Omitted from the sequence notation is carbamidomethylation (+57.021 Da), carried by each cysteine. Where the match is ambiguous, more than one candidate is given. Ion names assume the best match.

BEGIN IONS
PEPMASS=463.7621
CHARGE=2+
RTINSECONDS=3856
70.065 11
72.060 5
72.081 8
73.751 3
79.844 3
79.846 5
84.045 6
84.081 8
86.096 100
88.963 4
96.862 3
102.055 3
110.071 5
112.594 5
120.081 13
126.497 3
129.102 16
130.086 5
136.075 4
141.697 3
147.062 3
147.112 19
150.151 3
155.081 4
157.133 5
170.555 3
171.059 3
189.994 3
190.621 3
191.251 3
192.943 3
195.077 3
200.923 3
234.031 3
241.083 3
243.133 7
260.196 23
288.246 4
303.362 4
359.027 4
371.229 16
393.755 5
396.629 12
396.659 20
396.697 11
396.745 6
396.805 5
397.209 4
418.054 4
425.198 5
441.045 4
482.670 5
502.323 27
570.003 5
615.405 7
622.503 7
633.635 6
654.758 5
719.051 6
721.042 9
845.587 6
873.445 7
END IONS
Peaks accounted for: 84.045: a1, 84.081: imm(K-NH3), 86.096: imm(L/I), 102.055: imm(E), 129.102: y1-H2O, 130.086: y1-NH3, 147.112: y1, 241.083: b2, 243.133: int. LE, 260.196: y2, 371.229: y3-H2O, 397.209: a4, 425.198: b4, 502.323: y4, 615.405: y5
Proposed sequence: (pyro)-QEALLEIK (secure)
Mods: cyclisation to pyroglutamate on the N-terminus
Molecular formula: C42H71N9O14
Error: -2.6 ppm
Intensity explained: 50%
Bonds covered: 5 of 7
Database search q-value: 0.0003
Source protein: Spectrin alpha chain (A0A5K4F8H0)
Protein positions: 488-495
Species: Schistosoma mansoni
Observed mass: 925.510 Da
Order taken from the database: Q1-E2, L5-E6

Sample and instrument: Sample from Schistosoma mansoni. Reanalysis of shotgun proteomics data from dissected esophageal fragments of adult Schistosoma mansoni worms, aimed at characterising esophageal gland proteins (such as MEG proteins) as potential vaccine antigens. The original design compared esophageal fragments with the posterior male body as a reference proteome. Sample details: material: esophageal fragment of adult worm; time: adult, 45 days after mouse infection. The proteins were cleaved with trypsin. Instrument = Q Exactive HF.